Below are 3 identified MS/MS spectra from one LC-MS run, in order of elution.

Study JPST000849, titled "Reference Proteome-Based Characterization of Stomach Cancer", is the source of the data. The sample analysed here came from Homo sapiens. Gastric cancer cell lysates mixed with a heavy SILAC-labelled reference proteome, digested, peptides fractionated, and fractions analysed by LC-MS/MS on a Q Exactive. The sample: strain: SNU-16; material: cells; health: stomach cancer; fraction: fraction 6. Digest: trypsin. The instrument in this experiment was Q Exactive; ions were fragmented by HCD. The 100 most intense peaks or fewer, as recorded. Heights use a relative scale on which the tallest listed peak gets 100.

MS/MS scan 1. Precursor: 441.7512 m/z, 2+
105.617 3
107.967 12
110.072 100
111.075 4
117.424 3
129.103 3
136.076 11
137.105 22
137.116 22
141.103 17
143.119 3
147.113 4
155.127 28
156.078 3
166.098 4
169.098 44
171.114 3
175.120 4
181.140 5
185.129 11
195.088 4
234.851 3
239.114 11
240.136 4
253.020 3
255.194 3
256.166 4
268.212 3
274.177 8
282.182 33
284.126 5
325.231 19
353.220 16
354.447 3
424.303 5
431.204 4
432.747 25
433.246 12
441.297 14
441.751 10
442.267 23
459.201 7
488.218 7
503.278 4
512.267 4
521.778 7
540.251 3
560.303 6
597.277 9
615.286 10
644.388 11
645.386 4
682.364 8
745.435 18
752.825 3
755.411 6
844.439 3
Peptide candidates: {"HTGYVGLK(+8.01)": 0.99}
Mods: a heavy SILAC label on K8
Chemical formula: C34[13C]6H63N9[15N]2O11
Calculated mass: 881.4851 Da
Mass error: +3.2 ppm
Identified fragments:
- y1, 155.127
- y2, 268.212
- y3, 325.231
- y4, 424.303
- y6, 644.388
- y7, 745.435
- b2, 239.114
- b4, 459.201
- b6, 615.286
- y1-18, 137.116
- b6-18, 597.277
- a4, 431.204
- precursor-18(2+), 432.747
- precursor(2+), 441.751
- internal GL-28, 143.119
- internal GL, 171.114
- internal YVGL, 433.246
- H immonium, 110.072
- Y immonium, 136.076
- H immonium isotope, 111.075
- y6 isotope, 645.386

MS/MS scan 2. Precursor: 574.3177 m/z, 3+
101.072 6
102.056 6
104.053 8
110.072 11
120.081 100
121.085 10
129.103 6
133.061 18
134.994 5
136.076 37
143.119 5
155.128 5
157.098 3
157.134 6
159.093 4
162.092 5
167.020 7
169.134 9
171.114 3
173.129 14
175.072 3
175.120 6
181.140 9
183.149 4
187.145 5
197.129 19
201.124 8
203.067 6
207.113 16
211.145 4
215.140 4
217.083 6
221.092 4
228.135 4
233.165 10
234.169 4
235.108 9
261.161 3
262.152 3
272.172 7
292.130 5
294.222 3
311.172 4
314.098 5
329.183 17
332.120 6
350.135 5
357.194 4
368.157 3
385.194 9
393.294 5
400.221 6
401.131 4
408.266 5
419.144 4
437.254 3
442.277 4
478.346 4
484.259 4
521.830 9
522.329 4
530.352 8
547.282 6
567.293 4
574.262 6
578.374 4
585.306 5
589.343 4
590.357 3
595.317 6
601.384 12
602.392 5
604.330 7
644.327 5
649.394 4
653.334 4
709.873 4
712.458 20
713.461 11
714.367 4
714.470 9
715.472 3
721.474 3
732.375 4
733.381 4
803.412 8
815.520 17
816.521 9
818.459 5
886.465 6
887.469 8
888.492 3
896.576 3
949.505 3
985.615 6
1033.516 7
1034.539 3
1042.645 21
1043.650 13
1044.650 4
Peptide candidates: {"FSDSEIGGITIAHVIR(+6.02)": 0.99}
Mods: a heavy SILAC label on R16
Chemical formula: C70[13C]6H123N21O24
Calculated mass: 1719.9251 Da
Mass error: +3.6 ppm
Identified fragments:
- y1, 181.140
- y2, 294.222
- y3, 393.294
- y4, 530.352
- y5, 601.384
- y7, 815.520
- y7(2+), 408.266
- y9, 985.615
- y10, 1042.645
- y10(2+), 521.830
- y11(2+), 578.374
- b2, 235.108
- b3, 350.135
- b14(2+), 714.367
- b3-18, 332.120
- a2, 207.113
- internal IGG, 228.135
- internal GGIT, 329.183
- internal SDSE, 419.144
- E immonium, 102.056
- H immonium, 110.072
- F immonium, 120.081
- F immonium isotope, 121.085
- y10(2+) isotope, 522.329
- y5 isotope, 602.392
- y7 isotope, 816.521
- y10 isotope, 1043.650
- y10 2nd isotope, 1044.650

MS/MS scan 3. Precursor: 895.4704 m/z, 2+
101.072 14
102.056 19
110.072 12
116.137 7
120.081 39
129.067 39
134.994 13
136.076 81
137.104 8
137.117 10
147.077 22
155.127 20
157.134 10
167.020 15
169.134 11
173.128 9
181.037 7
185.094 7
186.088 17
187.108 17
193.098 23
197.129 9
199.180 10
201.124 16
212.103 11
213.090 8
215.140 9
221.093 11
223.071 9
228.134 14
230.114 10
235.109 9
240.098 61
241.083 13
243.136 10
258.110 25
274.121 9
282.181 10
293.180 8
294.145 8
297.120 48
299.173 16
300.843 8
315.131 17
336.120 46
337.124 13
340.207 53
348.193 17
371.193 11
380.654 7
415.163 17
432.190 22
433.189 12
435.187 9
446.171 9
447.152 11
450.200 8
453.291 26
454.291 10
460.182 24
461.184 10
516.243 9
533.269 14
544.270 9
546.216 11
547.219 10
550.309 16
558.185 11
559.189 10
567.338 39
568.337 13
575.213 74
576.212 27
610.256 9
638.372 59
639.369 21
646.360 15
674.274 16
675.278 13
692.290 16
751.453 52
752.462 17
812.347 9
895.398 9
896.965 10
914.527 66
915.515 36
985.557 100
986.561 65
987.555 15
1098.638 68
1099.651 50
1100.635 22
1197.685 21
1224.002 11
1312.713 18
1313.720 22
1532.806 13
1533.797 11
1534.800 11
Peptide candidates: {"EQGYDVIAYLANIGQK(+8.01)": 0.99}
Mods: a heavy SILAC label on K16
Chemical formula: C74[13C]6H124N18[15N]2O26
Calculated mass: 1788.9138 Da
Mass error: +7.0 ppm
Identified fragments:
- y1, 155.127
- y3, 340.207
- y4, 453.291
- y5, 567.338
- y6, 638.372
- y7, 751.453
- y8, 914.527
- y9, 985.557
- y10, 1098.638
- y14, 1532.806
- b2, 258.110
- b3, 315.131
- b6, 692.290
- y1-18, 137.117
- y5-17, 550.309
- b2-18, 240.098
- b2-17, 241.083
- b3-18, 297.120
- b4-18, 460.182
- b5-18, 575.213
- b6-18, 674.274
- a1, 102.056
- a2, 230.114
- internal QG, 186.088
- internal GY-28, 193.098
- internal GY, 221.093
- internal NI, 228.134
- internal AY, 235.109
- internal LAN, 299.173
- internal GYD, 336.120
- internal IAY, 348.193
- internal GYDV, 435.187
- Q immonium, 101.072
- Y immonium, 136.076
- internal GYD isotope, 337.124
- y4 isotope, 454.291
- b4-18 isotope, 461.184
- y5 isotope, 568.337
- b5-18 isotope, 576.212
- b6-18 isotope, 675.278
- y7 isotope, 752.462
- y9 isotope, 986.561
- y10 isotope, 1099.651
- y14 isotope, 1533.797
- y14 2nd isotope, 1534.800